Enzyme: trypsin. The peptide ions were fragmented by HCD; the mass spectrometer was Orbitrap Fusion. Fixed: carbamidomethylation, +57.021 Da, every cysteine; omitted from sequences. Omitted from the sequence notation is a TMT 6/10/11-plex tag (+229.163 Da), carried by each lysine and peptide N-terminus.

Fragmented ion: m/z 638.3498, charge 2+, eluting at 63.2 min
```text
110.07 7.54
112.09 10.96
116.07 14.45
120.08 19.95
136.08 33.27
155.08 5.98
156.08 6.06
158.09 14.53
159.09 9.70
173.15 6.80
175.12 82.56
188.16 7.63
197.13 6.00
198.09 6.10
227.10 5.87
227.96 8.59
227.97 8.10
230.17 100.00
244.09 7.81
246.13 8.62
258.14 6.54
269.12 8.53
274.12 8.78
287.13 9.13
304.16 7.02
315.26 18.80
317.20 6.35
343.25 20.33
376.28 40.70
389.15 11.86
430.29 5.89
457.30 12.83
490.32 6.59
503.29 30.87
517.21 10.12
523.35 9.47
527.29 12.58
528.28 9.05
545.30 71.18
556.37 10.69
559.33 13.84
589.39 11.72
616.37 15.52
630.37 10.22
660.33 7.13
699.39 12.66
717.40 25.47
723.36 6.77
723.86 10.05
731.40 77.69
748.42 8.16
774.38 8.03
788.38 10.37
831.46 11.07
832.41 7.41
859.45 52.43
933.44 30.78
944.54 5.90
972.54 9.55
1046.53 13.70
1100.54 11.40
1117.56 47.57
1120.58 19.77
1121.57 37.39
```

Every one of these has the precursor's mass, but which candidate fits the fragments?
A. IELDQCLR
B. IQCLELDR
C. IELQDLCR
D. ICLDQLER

Selected: D, ICLDQLER.

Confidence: almost certain, 99%
Fragment matches: 112.09 (R-NH3 immonium), 158.09 (y1-NH3+), 175.12 (y1+), 230.17 (whole tag), 244.09 (int DQ), 246.13 (int CL-CO), 274.12 (int CL), 287.13 (y2-NH3+), 304.16 (y2+), 315.26 (a1+), 343.25 (b1+), 389.15 (int CLD), 503.29 (b2+), 517.21 (int CLDQ), 527.29 (y4-H2O+), 528.28 (y4-NH3+), 545.30 (y4+), 616.37 (b3+), 660.33 (y5+), 731.40 (b4+), 831.46 (a5+), 859.45 (b5+), 933.44 (y7+), 944.54 (a6+), 972.54 (b6+)